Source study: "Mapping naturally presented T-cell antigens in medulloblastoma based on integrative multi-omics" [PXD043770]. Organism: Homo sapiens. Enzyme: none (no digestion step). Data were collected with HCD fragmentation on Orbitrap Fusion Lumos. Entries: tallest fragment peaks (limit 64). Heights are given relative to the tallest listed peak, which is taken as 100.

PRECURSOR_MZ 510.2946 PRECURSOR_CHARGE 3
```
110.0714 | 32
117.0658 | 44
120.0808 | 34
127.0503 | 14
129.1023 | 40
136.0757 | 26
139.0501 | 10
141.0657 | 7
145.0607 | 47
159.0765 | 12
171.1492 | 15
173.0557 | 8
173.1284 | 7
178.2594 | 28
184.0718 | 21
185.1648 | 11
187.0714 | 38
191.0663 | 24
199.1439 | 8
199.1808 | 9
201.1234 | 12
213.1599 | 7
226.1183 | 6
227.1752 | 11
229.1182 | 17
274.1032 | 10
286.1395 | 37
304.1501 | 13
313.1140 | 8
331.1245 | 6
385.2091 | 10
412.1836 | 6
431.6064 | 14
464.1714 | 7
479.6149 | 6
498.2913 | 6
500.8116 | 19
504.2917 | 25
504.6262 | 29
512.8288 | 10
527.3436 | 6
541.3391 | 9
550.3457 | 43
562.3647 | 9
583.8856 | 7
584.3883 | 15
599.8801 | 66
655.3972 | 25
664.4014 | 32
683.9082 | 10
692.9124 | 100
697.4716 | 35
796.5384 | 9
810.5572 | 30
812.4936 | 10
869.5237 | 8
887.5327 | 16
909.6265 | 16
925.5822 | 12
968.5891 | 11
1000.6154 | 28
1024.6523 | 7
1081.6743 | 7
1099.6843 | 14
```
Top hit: GSGEVVLSRKVLLDG (99%)
Modifications: none
Precursor error: -0.1 ppm
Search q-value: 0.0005
Protein: Complement C3 (C3, P01024)
Taxon: Homo sapiens
Order taken from the database: G1-S2, S8-L12, D14-G15
Marked peaks:
```
110.0714 | 32 [unknown]
117.0658 | 44 [a2]
120.0808 | 34 [unknown]
127.0503 | 14 [b2-18]
129.1023 | 40 [unknown]
136.0757 | 26 [unknown]
139.0501 | 10 [unknown]
141.0657 | 7 [unknown]
145.0607 | 47 [b2]
159.0765 | 12 [int. GE-28]
171.1492 | 15 [int. VV-28]
173.0557 | 8 [y2-18]
173.1284 | 7 [int. LS-28]
178.2594 | 28 [unknown]
184.0718 | 21 [b3-18]
185.1648 | 11 [int. VL-28]
187.0714 | 38 [int. GE]
191.0663 | 24 [y2]
199.1439 | 8 [int. VV]
199.1808 | 9 [int. LL-28]
201.1234 | 12 [int. LS]
213.1599 | 7 [int. VL]
226.1183 | 6 [unknown]
227.1752 | 11 [int. LL]
229.1182 | 17 [int. EV]
274.1032 | 10 [int. SGE]
286.1395 | 37 [y3-18]
304.1501 | 13 [y3]
313.1140 | 8 [b4-18]
331.1245 | 6 [b4]
385.2091 | 10 [int. GEVV]
412.1836 | 6 [b5-18]
431.6064 | 14 [unknown]
464.1714 | 7 [unknown]
479.6149 | 6 [unknown]
498.2913 | 6 [y5-18]
500.8116 | 19 [y9^2]
504.2917 | 25 [p-18^3]
504.6262 | 29 [p-18^3 isotope]
512.8288 | 10 [unknown]
527.3436 | 6 [unknown]
541.3391 | 9 [y10-18^2]
550.3457 | 43 [y10^2]
562.3647 | 9 [unknown]
583.8856 | 7 [unknown]
584.3883 | 15 [unknown]
599.8801 | 66 [y11^2]
655.3972 | 25 [y12-18^2]
664.4014 | 32 [y12^2]
683.9082 | 10 [y13-18^2]
692.9124 | 100 [y13^2]
697.4716 | 35 [unknown]
796.5384 | 9 [unknown]
810.5572 | 30 [unknown]
812.4936 | 10 [unknown]
869.5237 | 8 [y8-18]
887.5327 | 16 [y8]
909.6265 | 16 [unknown]
925.5822 | 12 [unknown]
968.5891 | 11 [unknown]
1000.6154 | 28 [y9]
1024.6523 | 7 [unknown]
1081.6743 | 7 [y10-18]
1099.6843 | 14 [y10]
```